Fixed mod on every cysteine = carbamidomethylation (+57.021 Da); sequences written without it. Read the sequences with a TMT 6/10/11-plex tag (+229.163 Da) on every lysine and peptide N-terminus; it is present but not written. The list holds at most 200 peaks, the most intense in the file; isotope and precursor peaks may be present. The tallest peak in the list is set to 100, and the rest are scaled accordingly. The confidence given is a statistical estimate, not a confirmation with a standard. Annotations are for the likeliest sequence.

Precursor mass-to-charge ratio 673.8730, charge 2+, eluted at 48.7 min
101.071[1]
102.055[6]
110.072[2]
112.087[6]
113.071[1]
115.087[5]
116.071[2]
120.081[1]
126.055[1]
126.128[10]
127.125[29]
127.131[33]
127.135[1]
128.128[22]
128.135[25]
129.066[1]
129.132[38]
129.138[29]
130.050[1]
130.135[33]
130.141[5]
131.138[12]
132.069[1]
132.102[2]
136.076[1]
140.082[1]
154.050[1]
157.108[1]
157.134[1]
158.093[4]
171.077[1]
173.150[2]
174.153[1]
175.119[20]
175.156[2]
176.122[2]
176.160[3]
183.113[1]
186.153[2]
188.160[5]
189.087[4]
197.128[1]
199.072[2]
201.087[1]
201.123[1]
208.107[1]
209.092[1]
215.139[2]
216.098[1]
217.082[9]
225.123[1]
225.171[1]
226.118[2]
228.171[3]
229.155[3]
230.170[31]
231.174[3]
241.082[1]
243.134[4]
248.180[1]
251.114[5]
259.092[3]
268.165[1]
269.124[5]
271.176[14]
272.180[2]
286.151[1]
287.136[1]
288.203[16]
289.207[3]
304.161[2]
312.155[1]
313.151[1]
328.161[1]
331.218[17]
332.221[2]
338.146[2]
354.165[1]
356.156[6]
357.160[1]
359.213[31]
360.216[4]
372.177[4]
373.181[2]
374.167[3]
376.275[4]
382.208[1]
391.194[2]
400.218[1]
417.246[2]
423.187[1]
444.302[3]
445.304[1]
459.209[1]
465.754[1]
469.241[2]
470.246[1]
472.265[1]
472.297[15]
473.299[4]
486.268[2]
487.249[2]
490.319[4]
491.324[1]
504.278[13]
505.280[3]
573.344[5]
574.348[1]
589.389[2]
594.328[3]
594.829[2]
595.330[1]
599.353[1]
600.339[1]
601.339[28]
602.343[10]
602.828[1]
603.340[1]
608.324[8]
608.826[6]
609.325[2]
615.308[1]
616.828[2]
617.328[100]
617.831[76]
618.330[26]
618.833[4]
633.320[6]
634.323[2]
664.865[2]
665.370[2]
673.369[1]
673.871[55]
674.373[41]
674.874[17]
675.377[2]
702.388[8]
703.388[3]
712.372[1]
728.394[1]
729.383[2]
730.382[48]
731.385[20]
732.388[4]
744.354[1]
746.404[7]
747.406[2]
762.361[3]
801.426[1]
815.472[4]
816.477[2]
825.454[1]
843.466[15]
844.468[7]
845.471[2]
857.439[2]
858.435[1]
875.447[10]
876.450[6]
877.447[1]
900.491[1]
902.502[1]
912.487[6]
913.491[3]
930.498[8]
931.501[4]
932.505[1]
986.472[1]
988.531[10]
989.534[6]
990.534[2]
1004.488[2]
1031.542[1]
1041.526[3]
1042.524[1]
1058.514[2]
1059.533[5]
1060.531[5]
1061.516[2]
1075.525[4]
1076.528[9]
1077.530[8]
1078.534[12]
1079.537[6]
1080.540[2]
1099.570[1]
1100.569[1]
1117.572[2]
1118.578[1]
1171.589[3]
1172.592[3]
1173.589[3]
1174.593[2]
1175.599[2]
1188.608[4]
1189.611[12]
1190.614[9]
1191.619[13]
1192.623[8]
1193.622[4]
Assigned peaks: 132.102 = y1 | 288.203 = y2 | 417.246 = y3 | 504.278 = y4 | 746.404 = y6 | 875.447 = y7 | 988.531 = y8 | 359.213 = b1 | 472.297 = b2 | 601.339 = b3 | 730.382 = b4 | 843.466 = b5 | 930.498 = b6 | 1059.533 = b7 | 608.324 = b8 2+ | 271.176 = y2-NH3 | 400.218 = y3-NH3 | 486.268 = y4-H2O | 487.249 = y4-NH3 | 599.353 = y5-H2O | 600.339 = y5-NH3 | 728.394 = y6-H2O | 729.383 = y6-NH3 | 857.439 = y7-H2O | 712.372 = b4-H2O | 825.454 = b5-H2O | 912.487 = b6-H2O | 1041.526 = b7-H2O | 331.218 = a1 | 444.302 = a2 | 573.344 = a3 | 702.388 = a4 | 815.472 = a5 | 902.502 = a6 | 1031.542 = a7 | 664.865 = prec-H2O 2+ | 673.871 = prec 2+ | 183.113 = internal LS-H2O | 189.087 = internal SE-CO | 199.072 = internal SE-H2O | 201.123 = internal LS | 215.139 = internal LE-CO | 217.082 = internal SE | 225.123 = internal LE-H2O | 241.082 = internal EE-H2O | 243.134 = internal LE | 259.092 = internal EE | 286.151 = internal ER | 354.165 = internal LEE-H2O | 372.177 = internal LEE | 373.181 = internal SER | 459.209 = internal EELS | 102.055 = imm. E | 112.087 = imm. R-NH3 | 230.170 = intact tag | 126.128 = reporter | 127.125 = reporter | 127.131 = reporter | 127.135 = reporter | 128.128 = reporter | 128.135 = reporter | 129.132 = reporter | 129.138 = reporter | 130.135 = reporter | 130.141 = reporter | 131.138 = reporter | 231.174 = intact tag isotope | 272.180 = y2-NH3 isotope | 289.207 = y2 isotope | 332.221 = a1 isotope | 360.216 = b1 isotope | 445.304 = a2 isotope | 473.299 = b2 isotope | 505.280 = y4 isotope | 574.348 = a3 isotope | 602.343 = b3 isotope | 608.826 = b8 2+ isotope | 609.325 = b8 2+ 2nd isotope | 665.370 = prec-H2O 2+ isotope | 674.373 = prec 2+ isotope | 674.874 = prec 2+ 2nd isotope | 675.377 = prec 2+ 3rd isotope | 703.388 = a4 isotope | 731.385 = b4 isotope | 732.388 = b4 2nd isotope | 747.406 = y6 isotope | 816.477 = a5 isotope | 844.468 = b5 isotope | 845.471 = b5 2nd isotope | 876.450 = y7 isotope | 877.447 = y7 2nd isotope | 913.491 = b6-H2O isotope | 931.501 = b6 isotope | 932.505 = b6 2nd isotope | 989.534 = y8 isotope | 990.534 = y8 2nd isotope | 1042.524 = b7-H2O isotope | 1060.531 = b7 isotope
Ranked matches:
#1 ELEELSERL | 0.50
#2 ELEEISERL | 0.50
The I/L forms fit the peaks equally well.
Observed mass: 1345.731 Da

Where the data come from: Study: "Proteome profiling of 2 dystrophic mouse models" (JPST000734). Species sampled: Mus musculus. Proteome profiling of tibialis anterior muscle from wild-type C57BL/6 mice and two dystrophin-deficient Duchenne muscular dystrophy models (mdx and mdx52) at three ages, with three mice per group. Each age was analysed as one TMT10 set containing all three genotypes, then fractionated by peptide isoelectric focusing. Experimental condition: strain: C57BL/6 background; material: tibialis anterior muscle; health: mixed: healthy and Duchenne muscular dystrophy models; time: 16 weeks of age; multiplexed genotypes: wild type, mdx, mdx52 (3 mice each); fraction: IEF fraction 22. The protease here was trypsin. Fragmentation was carried out by HCD, with Q Exactive as the instrument.